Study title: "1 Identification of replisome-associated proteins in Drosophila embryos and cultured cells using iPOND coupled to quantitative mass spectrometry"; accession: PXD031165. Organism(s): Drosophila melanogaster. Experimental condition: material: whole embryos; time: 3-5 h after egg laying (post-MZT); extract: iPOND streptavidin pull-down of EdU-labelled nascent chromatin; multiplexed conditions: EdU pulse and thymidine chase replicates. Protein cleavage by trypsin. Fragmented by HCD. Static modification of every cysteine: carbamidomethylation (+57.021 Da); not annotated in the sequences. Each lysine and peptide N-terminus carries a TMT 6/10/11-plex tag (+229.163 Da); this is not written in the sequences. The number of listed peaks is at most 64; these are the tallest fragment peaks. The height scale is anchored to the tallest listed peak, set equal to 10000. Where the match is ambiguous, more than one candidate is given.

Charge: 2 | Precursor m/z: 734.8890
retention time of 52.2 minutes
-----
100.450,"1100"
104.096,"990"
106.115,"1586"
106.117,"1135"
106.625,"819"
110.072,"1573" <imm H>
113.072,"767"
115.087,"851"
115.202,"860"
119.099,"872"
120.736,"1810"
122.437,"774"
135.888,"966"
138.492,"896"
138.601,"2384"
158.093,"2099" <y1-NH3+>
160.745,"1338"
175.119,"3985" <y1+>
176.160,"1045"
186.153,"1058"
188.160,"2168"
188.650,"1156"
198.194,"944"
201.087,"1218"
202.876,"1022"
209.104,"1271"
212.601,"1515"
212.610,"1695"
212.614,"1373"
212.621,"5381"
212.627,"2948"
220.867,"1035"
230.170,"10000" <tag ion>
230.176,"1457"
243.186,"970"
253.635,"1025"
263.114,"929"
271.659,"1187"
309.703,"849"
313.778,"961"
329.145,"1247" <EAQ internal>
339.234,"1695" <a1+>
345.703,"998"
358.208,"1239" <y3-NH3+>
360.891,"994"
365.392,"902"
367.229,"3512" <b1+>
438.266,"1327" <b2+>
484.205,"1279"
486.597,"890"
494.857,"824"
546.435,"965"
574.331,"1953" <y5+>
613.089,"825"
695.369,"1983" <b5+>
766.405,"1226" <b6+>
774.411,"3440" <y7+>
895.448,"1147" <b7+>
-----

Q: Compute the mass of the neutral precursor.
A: That works out to 1467.763 Da: (m/z − 1.00728) × 2.

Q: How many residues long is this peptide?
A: Residues: 12.

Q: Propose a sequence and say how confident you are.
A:
- HAAADAEAQSLR (confident, 99%)

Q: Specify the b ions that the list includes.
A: b1, b2, b5, b6 and b7.

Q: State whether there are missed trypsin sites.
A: Missed cleavages: none.